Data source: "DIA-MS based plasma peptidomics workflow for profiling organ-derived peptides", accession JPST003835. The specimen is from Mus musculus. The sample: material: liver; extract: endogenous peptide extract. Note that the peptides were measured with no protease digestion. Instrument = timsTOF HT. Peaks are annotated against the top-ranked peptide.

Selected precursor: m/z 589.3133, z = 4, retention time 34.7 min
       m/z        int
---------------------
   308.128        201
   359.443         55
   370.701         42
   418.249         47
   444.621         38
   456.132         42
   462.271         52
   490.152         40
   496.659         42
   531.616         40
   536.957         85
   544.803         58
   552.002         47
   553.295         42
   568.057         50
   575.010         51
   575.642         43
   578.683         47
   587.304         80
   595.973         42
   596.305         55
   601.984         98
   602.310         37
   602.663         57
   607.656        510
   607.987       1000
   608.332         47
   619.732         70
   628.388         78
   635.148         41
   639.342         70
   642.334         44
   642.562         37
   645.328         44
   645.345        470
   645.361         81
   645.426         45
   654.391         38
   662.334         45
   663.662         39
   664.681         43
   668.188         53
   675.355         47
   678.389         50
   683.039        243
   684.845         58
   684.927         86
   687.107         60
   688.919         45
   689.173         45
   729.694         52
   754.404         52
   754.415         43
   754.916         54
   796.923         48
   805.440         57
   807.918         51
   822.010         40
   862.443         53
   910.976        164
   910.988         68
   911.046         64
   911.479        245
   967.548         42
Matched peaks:
y8^2+ 544.803
y12^2+ 754.415
y13^3+ 536.957
y14^2+ 862.443
y15^2+ 910.976
y15^3+ 607.656
y16^3+ 645.345
y17^3+ 683.039
y18^4+ 553.295
b3 308.128
b11-18^2+ 596.305
y15^3+ iso1 607.987
y12^2+ iso1 754.916
y15^2+ iso1 911.479
Ranking:
1. SGYLLPDTKAYGDRIERMLR, probability 0.90
Formula: C103H168N30O31S
Precursor mass error: +1.2 ppm
Explained intensity: 55%
Cleavages seen: 8 of 19
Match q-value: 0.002
Taxon: Mus musculus